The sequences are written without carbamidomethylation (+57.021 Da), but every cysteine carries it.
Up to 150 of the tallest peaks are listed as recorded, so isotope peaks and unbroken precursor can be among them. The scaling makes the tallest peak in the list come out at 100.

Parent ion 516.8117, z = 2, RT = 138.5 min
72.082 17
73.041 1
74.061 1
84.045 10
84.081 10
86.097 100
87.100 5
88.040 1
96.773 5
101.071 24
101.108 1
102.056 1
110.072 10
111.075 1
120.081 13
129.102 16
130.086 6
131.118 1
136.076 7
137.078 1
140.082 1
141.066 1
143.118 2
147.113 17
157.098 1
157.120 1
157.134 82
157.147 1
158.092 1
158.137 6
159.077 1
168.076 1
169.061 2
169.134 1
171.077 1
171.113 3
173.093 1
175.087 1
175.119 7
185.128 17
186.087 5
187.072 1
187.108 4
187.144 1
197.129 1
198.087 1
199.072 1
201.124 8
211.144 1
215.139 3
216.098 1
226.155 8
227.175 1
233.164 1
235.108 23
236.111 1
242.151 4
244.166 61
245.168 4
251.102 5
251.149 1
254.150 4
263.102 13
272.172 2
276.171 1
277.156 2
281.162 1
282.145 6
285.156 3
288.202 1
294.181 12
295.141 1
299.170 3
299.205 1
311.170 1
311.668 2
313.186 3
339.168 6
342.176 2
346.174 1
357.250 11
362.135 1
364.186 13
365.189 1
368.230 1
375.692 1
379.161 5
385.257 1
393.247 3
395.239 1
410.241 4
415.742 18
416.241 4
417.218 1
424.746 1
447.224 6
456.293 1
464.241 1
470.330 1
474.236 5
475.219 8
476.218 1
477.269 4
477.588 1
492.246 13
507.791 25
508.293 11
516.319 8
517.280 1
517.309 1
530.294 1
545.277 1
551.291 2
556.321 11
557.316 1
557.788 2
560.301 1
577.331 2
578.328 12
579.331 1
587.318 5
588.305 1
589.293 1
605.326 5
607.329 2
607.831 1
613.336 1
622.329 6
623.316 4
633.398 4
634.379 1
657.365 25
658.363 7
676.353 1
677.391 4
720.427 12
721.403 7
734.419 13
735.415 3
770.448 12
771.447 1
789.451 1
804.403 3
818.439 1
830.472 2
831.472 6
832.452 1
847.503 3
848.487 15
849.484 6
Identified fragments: y_1 147.11 | y_2 244.17 | y_3 357.25 | y_4 470.33 | y_5 633.40 | y_6 720.43 | y_7 848.49 | y_7²⁺ 424.75 | b_2 185.13 | b_3 313.19 | b_7 789.45 | y_1-H2O 129.10 | y_1-NH3 130.09 | y_2-H2O 226.16 | y_7-H2O 830.47 | y_7-H2O²⁺ 415.74 | b_5-H2O 545.28 | a_2 157.13 | int QS-H2O 198.09 | int IP 211.14 | int QS 216.10 | int LI 227.18 | int IQ 242.15 | int SY 251.10 | int YL 277.16 | int SYL-H2O 346.17 | int SYL 364.19 | int QSY 379.16 | int SYLI 477.27 | int IQSY 492.25 | Q-NH3 immonium 84.05 | K-NH3 immonium 84.08 | L/I immonium 86.10 | Q immonium 101.07 | K immonium 101.11 | Y immonium 136.08 | L/I immonium M+1 87.10 | Y immonium M+1 137.08 | a_2 M+1 158.14 | y_2 M+1 245.17 | int SYL M+1 365.19 | y_7-H2O²⁺ M+1 416.24 | y_7 M+1 849.48
Peptide call: AIQSYLIPK
Match probability: 0.99
Formula: C49H81N11O13
Share of listed intensity explained: 54%
Backbone bonds with an ion: 7 of 8
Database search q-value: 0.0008
Neutral mass: 1031.609 Da

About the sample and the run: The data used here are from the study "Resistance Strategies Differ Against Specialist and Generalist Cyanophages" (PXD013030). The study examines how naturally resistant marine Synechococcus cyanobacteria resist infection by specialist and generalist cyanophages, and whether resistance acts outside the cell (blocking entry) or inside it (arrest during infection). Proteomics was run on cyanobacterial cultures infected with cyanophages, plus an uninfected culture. Recorded for this sample: organism: Synechococcus; treatment: cyanophage infection. Enzymatic digestion was performed using trypsin. Instrument: Q Exactive, HCD.